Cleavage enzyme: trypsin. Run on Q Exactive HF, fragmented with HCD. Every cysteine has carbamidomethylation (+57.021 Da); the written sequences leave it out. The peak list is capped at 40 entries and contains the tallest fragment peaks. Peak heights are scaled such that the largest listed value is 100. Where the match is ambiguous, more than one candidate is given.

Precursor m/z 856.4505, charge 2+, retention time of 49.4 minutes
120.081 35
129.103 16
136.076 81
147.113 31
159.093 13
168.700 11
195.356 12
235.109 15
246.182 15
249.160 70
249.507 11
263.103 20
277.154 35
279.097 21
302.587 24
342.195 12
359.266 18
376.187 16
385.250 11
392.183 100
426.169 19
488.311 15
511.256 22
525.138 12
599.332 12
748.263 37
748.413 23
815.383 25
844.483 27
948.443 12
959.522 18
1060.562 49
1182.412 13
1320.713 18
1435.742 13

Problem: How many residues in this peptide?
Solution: A total of 14 residues.

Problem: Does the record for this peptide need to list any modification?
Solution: No reportable modification.

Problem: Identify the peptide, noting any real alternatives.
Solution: LYDFITDGWLELVK
Estimated confidence: high

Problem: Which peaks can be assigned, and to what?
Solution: 147.113 (y_1), 246.182 (y_2), 359.266 (y_3), 488.311 (y_4), 844.483 (y_7), 959.522 (y_8), 1060.562 (y_9), 1320.713 (y_11), 1435.742 (y_12), 277.154 (b_2), 392.183 (b_3), 129.103 (y_1-H2O), 249.160 (a_2), 235.109 (int(DF-CO)), 263.103 (int(DF)), 279.097 (int(YD)), 376.187 (int(DFI)), 426.169 (int(YDF)), 120.081 (imm F), 136.076 (imm Y), 159.093 (imm W)

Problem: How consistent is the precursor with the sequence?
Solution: Computed m/z 856.4507, giving -0.2 ppm error.

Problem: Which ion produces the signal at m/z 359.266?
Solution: The peak at m/z 359.266 is the ion y_3, which here means the last 3 residues (LVK), charge 1+.